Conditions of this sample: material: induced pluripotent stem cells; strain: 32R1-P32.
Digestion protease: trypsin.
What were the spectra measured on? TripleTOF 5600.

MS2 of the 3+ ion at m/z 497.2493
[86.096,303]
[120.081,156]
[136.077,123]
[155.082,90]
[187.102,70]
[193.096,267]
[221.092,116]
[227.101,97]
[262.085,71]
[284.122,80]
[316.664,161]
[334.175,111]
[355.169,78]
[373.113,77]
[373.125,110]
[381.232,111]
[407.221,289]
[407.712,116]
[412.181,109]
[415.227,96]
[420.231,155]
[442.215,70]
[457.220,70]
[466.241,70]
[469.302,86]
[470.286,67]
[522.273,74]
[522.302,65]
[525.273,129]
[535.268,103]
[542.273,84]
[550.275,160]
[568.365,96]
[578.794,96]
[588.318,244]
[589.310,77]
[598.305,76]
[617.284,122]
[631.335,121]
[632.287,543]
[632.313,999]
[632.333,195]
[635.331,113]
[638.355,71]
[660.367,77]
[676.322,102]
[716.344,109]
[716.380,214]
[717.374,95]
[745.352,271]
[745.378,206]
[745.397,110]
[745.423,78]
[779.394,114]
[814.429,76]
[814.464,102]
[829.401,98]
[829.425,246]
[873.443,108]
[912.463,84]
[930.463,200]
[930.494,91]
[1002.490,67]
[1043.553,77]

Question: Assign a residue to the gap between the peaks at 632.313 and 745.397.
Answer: The observed gap, 113.084, agrees with the residue mass of leucine or isoleucine (L/I), 113.084.

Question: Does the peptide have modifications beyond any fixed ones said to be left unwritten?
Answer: Yes, this peptide carries carbamidomethylation on C11.

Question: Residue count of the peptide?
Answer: Number of residues: 13.

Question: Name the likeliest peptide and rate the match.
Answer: GYLGPEQLPDC[+57.0215]LK (99%)

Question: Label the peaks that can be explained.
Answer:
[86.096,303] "immonium L/I"
[120.081,156] "?"
[136.077,123] "immonium Y"
[155.082,90] "?"
[187.102,70] "?"
[193.096,267] "a2"
[221.092,116] "b2"
[227.101,97] "?"
[262.085,71] "?"
[284.122,80] "int GPE"
[316.664,161] "?"
[334.175,111] "b3"
[355.169,78] "?"
[373.113,77] "?"
[373.125,110] "?"
[381.232,111] "?"
[407.221,289] "?"
[407.712,116] "?"
[412.181,109] "int GPEQ"
[415.227,96] "?"
[420.231,155] "y3"
[442.215,70] "?"
[457.220,70] "?"
[466.241,70] "?"
[469.302,86] "?"
[470.286,67] "?"
[522.273,74] "?"
[522.302,65] "?"
[525.273,129] "?"
[535.268,103] "?"
[542.273,84] "?"
[550.275,160] "y9++"
[568.365,96] "?"
[578.794,96] "y10++"
[588.318,244] "?"
[589.310,77] "?"
[598.305,76] "?"
[617.284,122] "b6"
[631.335,121] "?"
[632.287,543] "?"
[632.313,999] "y5"
[632.333,195] "?"
[635.331,113] "y11++"
[638.355,71] "?"
[660.367,77] "?"
[676.322,102] "?"
[716.344,109] "?"
[716.380,214] "?"
[717.374,95] "?"
[745.352,271] "b7"
[745.378,206] "?"
[745.397,110] "y6"
[745.423,78] "?"
[779.394,114] "?"
[814.429,76] "?"
[814.464,102] "?"
[829.401,98] "?"
[829.425,246] "?"
[873.443,108] "y7"
[912.463,84] "?"
[930.463,200] "?"
[930.494,91] "?"
[1002.490,67] "y8"
[1043.553,77] "?"

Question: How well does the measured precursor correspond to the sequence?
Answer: Referenced to the computed m/z of 497.2500, the error is -1.5 ppm.

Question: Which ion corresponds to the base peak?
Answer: The m/z 632.313 peak is y5, meaning the last 5 residues (PDCLK), charge 1+.